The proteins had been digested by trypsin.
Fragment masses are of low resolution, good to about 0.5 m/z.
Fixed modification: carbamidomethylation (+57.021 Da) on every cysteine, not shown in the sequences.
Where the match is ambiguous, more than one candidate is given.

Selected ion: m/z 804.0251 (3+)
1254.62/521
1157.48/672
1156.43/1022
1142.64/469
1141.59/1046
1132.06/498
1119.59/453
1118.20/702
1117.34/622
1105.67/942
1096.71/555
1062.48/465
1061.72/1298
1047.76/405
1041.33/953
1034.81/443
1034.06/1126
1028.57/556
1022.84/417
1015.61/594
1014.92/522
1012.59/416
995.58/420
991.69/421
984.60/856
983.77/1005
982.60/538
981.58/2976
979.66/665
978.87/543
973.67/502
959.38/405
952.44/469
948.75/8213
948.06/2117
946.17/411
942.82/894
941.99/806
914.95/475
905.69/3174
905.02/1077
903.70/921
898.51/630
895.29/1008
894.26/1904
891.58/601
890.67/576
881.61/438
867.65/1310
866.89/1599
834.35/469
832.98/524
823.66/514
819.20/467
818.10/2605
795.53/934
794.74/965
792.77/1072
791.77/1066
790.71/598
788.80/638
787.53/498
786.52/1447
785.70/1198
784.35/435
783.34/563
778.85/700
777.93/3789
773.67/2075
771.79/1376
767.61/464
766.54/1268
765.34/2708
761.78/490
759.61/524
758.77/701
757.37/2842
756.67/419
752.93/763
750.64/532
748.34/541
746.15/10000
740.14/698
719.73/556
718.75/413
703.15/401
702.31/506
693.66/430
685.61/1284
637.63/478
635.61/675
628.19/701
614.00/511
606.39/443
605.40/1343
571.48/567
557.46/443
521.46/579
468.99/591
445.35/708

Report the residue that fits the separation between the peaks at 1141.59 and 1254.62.
The peaks are 113.03 apart, matching leucine or isoleucine (L/I) with residue mass 113.08.

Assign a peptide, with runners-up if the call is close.
ISNEWNHLFIDFECCGVNR [99%]

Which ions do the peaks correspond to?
{"445.35": "y4", "605.40": "y5", "606.39": "y5 M+1", "685.61": "b11^2", "765.34": "y6", "766.54": "y6 M+1", "894.26": "y7", "895.29": "y7 M+1", "903.70": "b14^2", "983.77": "b15^2 or y15^2", "1041.33": "y8", "1061.72": "b17^2", "1105.67": "y17^2", "1141.59": "b9", "1142.64": "b9 M+1", "1156.43": "y9", "1157.48": "y9 M+1", "1254.62": "b10"}

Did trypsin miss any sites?
Zero missed sites.

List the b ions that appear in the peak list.
b9, b10, b11, b14 and b17.

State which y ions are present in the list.
y4, y5, y6, y7, y8, y9 and y17.